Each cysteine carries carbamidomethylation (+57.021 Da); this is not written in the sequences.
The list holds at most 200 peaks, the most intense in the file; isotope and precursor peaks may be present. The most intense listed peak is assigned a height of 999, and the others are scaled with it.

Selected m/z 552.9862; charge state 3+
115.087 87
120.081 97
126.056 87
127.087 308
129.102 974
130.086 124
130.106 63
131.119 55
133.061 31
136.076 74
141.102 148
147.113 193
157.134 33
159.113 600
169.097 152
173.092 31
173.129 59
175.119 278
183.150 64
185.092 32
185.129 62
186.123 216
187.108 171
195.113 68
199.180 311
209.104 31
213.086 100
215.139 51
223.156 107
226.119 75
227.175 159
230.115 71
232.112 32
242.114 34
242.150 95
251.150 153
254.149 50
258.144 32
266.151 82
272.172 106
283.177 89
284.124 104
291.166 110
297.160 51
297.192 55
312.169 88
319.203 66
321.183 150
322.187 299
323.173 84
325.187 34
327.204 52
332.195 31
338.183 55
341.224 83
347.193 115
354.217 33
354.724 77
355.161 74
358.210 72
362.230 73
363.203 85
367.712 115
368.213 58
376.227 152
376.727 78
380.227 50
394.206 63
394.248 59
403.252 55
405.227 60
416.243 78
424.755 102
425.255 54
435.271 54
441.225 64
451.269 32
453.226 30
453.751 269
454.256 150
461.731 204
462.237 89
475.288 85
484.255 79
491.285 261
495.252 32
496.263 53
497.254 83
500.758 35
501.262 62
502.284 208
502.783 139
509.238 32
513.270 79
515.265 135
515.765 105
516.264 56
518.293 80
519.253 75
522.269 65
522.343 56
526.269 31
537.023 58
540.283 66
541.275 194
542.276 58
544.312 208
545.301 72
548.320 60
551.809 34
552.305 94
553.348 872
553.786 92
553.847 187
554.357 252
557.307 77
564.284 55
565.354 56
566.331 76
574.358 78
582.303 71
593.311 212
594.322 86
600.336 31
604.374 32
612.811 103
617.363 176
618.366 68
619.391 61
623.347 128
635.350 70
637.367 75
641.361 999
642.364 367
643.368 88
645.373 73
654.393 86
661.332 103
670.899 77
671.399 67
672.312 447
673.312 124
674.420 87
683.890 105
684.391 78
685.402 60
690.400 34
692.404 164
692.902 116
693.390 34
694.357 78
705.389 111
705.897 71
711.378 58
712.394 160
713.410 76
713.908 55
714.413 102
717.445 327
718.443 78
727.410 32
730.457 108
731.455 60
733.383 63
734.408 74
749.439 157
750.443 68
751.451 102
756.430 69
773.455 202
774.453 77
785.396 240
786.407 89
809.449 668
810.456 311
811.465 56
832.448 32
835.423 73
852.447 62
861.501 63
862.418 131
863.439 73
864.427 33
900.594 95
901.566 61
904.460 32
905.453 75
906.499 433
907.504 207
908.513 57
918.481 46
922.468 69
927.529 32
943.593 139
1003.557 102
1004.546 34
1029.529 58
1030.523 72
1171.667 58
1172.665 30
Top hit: [Carbamyl]-SVKKPAPPPAPPQATK (prob. 99%)
Mods: carbamylation on the N-terminus | Calculated mass: 1655.9359 Da | Explained intensity: 36% | Backbone bonds with an ion: 12 of 15
Peak labels:
129.102 y1-H2O+
130.086 y1-NH3+
130.106 y1-H2O+ iso1
147.113 y1+
230.115 b2+
266.151 int PAP
283.177 b5-H2O++
297.192 int KPA
319.203 y3+
321.183 y6++
323.173 int PPQ
358.210 b3+
363.203 int PAPP
367.712 b7-NH3++
368.213 b7-NH3++ iso1
376.227 b7++
376.727 b7++ iso1
394.206 int APPQ
405.227 y8++
416.243 b8-NH3++
424.755 b8++
425.255 b8++ iso1
453.751 y9++
454.256 y9++ iso1
495.252 int PPQAT
502.284 y10++
502.783 y10++ iso1
544.312 y5+
548.320 b11-H2O++
557.307 int PPPAPP
565.354 b5-H2O+
566.331 b5-NH3+
623.347 y6-H2O+
637.367 b6-NH3+
641.361 y6+
642.364 y6+ iso1
643.368 y6+ iso2
654.393 b6+
705.389 b14++
705.897 b14++ iso1
712.394 y7+
714.413 y14++
734.408 b7-NH3+
751.451 b7+
809.449 y8+
810.456 y8+ iso1
811.465 y8+ iso2
906.499 y9+
907.504 y9+ iso1
908.513 y9+ iso2
927.529 b9-H2O+
1003.557 y10+
1171.667 y12+
1172.665 y12+ iso1

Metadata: Sample species: Homo sapiens. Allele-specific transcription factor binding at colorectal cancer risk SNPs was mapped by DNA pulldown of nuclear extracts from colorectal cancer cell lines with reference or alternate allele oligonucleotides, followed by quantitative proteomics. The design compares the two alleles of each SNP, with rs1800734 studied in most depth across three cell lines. Experimental condition: strain: LoVo. Protease used: trypsin. Dissociation method: HCD.